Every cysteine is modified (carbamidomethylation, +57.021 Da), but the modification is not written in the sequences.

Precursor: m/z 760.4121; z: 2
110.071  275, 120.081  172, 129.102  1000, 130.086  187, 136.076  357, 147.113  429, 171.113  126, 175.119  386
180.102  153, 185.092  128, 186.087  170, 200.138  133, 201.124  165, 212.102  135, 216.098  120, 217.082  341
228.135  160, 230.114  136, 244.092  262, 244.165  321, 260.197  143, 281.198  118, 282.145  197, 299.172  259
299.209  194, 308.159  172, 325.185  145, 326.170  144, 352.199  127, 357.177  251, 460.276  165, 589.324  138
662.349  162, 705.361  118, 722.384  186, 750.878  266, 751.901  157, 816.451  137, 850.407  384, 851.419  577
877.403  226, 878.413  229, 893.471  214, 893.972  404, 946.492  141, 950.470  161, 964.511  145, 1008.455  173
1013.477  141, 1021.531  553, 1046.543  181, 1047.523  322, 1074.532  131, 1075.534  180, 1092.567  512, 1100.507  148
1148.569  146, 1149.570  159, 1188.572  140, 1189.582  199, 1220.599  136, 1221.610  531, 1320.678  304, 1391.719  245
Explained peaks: 175.119 = y1 +R, 722.384 = y6, 851.419 = y7 +E, 964.511 = y8 +I, 1021.531 = y9 +G, 1092.567 = y10 +A, 1221.610 = y11 +E, 1320.678 = y12 +V, 1391.719 = y13 +A, 200.138 = b2 +KA, 299.209 = b3 +V, 705.361 = y6-NH3, 946.492 = y8-H2O, 1075.534 = y10-NH3, 281.198 = b3-H2O, 751.901 = prec-NH3^2, 357.177 = internal-VEAG, 120.081 = immonium F
Plausible peptides:
1) KAVEAGIESVVFDR (confident)
Elemental formula: C67H110N18O22; Error: +3.6 ppm; Matched intensity: 33%; Backbone bonds with an ion: 9 of 13; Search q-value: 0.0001; Order not shown by the fragments: S9-D13
Looks chimeric with: TLHPDNMAAGPASYGMTDTLGR (3+), giving 352.199 = b3, 662.349 = y6, 850.407 = y8, 1008.455 = b10, 1013.477 = y9, 1100.507 = y10

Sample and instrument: Protease: trypsin.